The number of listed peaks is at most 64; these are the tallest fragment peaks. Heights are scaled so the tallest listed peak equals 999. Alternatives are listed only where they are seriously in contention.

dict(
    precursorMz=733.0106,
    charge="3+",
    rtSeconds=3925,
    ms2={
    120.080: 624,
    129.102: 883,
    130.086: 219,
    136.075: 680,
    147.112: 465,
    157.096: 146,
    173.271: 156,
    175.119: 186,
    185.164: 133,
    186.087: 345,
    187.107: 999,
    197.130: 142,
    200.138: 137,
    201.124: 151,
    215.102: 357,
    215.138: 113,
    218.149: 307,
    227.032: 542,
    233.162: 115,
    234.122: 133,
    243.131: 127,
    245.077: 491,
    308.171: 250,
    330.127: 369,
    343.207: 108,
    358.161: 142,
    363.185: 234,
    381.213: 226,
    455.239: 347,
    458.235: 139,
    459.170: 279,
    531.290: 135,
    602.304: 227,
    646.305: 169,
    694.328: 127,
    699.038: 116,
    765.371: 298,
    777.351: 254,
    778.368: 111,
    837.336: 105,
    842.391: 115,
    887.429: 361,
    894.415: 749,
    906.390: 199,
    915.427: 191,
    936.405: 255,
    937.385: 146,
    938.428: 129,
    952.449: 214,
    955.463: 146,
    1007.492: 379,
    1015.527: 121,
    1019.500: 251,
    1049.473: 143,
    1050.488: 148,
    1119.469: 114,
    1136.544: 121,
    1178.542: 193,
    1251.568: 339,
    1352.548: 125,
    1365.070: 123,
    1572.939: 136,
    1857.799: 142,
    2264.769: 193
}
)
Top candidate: [Carbamidomethyl]-DPTVHDDVLELEMDELNR (0.20); or DPTVH[Carbamidomethyl]DDVLELEMDELNR (0.10)
The fragments leave the site open.
Fragment matches, taking the likeliest candidate: 175.119 = y1, 531.290 = y4, 646.305 = y5, 777.351 = y6, 837.336 = b7, 906.390 = y7, 936.405 = b8, 955.463 = y16-H2O²⁺, 1019.500 = y8, 1049.473 = b9, 1178.542 = b10

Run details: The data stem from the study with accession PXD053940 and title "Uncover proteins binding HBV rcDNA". Source organism: Homo sapiens. Sample details: strain: HepG2-NTCP-K7; material: cell extract; time: 5 min; extract: streptavidin bead pull-down, urea elution. Proteolytic enzyme: trypsin. Mass spectrometer Orbitrap Exploris 480, fragmentation HCD.